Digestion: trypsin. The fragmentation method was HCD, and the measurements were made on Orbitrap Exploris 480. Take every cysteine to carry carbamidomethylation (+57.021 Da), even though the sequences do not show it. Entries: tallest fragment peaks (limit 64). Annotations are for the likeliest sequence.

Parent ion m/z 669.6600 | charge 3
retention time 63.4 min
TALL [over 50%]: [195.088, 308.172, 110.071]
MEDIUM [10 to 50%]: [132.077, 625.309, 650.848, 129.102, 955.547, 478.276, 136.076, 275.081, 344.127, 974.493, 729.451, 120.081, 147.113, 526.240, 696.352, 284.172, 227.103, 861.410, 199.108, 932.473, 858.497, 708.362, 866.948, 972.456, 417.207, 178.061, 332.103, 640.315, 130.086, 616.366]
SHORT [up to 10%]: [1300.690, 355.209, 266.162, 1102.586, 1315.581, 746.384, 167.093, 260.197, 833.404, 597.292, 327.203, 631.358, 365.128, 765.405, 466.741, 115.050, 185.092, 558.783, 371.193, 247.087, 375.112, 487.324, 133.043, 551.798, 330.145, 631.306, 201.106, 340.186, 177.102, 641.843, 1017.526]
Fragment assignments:
mz,ion
147.113,y1
284.172,y2
355.209,y3
631.358,y5
746.384,y6
861.410,y7
974.493,y8
1102.586,y9
551.798,y9^2
1300.690,y11
650.848,y11^2
708.362,y12^2
866.948,y15^2
275.081,b2
332.103,b3
129.102,y1-H2O
130.086,y1-NH3
266.162,y2-H2O
641.843,y11-H2O^2
247.087,a2
327.203,int PTK
365.128,int CGF
110.071,imm(H)
120.081,imm(F)
133.043,imm(C(cam))
136.076,imm(Y)
Match: NCGFIDPTKLDDYLAHK
Conf.: near certain
Formula: C89H135N23O28S
Explained intensity: 39%
Backbone bonds with an ion: 12 of 16
Neutral mass: 2005.958 Da
Residues the ladder does not order: N1-C2, F4-I5, P7-T8, Y13-L14
Likely interfering peptide: GHIPGAYHVPSYPMDTPELEQVLK (4+), giving b2 195.088, y2 260.197, b3 308.172, y4 487.324, y5 616.366, y6 729.451, b8 833.404, y7 858.497, b9 932.473, y8 955.547